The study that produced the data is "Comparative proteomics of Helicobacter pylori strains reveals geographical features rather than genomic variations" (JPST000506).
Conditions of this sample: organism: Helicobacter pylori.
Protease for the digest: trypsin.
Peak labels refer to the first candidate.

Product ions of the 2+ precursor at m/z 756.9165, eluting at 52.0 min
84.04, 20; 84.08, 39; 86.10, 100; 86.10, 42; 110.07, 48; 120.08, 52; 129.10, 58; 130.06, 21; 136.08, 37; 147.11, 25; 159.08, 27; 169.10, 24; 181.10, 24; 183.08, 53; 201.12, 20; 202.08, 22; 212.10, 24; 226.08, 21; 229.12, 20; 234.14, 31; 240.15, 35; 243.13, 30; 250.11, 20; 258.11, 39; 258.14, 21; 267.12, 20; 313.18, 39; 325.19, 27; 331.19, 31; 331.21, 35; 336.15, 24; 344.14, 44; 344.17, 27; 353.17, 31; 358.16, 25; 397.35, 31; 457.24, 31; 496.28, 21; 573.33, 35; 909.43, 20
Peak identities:
* 147.11 = y(1) +K
* 234.14 = y(2) +S
* 331.19 = y(3) +P
* 573.33 = y(5) +LE
* 258.11 = b(3) +EAG
* 129.10 = y(1)-H2O
* 313.18 = y(3)-H2O
* 183.08 = b(2)-H2O
* 353.17 = b(4)-H2O
* 344.14 = int(IDD)
* 84.04 = immonium E-H2O
* 84.08 = immonium K-NH3
* 86.10 = immonium L/I
Top hit: EAGLIDDIILEPSK [good]
Modifications: none
Elemental formula: C67H113N15O24
Explained intensity: 42%
Bonds covered: 5 of 13
From protein: Acetyl-coenzyme A carboxylase carboxyl transferase subunit alpha (accA, O25283)
Species: Helicobacter pylori
Neutral mass: 1511.818 Da